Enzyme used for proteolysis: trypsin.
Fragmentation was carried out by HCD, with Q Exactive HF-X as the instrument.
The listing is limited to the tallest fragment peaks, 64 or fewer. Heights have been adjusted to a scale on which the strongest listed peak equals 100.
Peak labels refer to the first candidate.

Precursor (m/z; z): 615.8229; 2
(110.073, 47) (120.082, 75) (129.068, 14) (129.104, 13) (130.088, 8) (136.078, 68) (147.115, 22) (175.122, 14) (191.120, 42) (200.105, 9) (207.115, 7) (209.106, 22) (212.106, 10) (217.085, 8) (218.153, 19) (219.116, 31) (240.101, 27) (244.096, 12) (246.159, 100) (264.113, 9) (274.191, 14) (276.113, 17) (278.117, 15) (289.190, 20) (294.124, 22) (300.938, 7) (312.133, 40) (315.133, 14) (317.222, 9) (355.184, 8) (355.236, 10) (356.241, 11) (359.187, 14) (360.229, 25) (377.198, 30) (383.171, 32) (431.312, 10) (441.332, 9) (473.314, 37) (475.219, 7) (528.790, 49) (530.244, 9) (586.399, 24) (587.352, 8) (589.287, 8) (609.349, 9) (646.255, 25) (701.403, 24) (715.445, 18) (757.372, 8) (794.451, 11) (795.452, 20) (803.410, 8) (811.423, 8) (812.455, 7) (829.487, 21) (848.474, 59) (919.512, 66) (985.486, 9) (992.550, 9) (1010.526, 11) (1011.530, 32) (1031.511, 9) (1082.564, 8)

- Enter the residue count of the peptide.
  Its length is 11 residues.

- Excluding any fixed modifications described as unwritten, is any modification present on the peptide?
  Negative.

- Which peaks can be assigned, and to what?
  175.122,y1 +R
246.159,y2 +A
701.403,y6
848.474,y7 +F
919.512,y8 +A
528.790,y9 2+ +H
312.133,b3 +SSH
383.171,b4 +A
530.244,b5 +F
757.372,b7 +NL
985.486,b9 +LD
294.124,b3-H2O
191.120,internal AF-CO
209.106,internal HA
219.116,internal AF
110.073,imm H
120.082,imm F

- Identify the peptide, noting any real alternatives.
  SSHAFNLLDAR, probability 0.99

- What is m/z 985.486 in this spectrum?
  The annotation at m/z 985.486 is b9, which stands for the first 9 residues (SSHAFNLLD), charge 1+.

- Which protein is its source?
  Glycine--tRNA ligase alpha subunit (glyQ, A0ABS7V3V8, Leuconostoc gelidum), residues 244 to 254.

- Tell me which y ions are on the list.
  y1, y2, y6, y7, y8 and y9.